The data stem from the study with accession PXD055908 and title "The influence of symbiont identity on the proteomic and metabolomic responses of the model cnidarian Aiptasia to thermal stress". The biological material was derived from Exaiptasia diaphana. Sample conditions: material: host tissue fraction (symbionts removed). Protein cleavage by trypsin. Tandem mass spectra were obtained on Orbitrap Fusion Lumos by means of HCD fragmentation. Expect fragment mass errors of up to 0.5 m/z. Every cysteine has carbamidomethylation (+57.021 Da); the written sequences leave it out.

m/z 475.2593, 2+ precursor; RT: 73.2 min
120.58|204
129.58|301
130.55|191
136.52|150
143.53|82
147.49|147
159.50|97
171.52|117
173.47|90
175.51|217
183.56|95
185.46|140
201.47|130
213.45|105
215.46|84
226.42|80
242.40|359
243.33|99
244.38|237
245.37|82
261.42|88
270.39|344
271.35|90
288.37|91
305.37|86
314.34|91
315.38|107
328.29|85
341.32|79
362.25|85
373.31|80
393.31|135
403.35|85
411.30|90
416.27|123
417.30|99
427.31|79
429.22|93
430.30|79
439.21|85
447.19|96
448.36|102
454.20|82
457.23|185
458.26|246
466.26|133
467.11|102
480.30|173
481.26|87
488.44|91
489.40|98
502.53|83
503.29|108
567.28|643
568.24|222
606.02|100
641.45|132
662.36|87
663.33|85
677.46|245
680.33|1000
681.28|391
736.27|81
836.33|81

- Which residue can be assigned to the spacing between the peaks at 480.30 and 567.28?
  Here the gap is 86.98, a match for serine (S) with its residue mass of 87.03.

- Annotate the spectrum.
  393.31 is y3, 480.30 is y4, 567.28 is y5, 680.33 is y6, 836.33 is y8, 270.39 is b3, 242.40 is a3, 466.26 is p-H2O²⁺, 568.24 is y5 isotope, 681.28 is y6 isotope

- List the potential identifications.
  (+42.01)-AGVISSAFR
Conf.: 99%
Also possible: n/a

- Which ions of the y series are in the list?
  y3, y4, y5, y6 and y8.

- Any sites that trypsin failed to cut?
  No site was missed.

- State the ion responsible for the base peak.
  m/z: 680.33 | Ion: y6 | Description: the last 6 residues (ISSAFR), charge 1+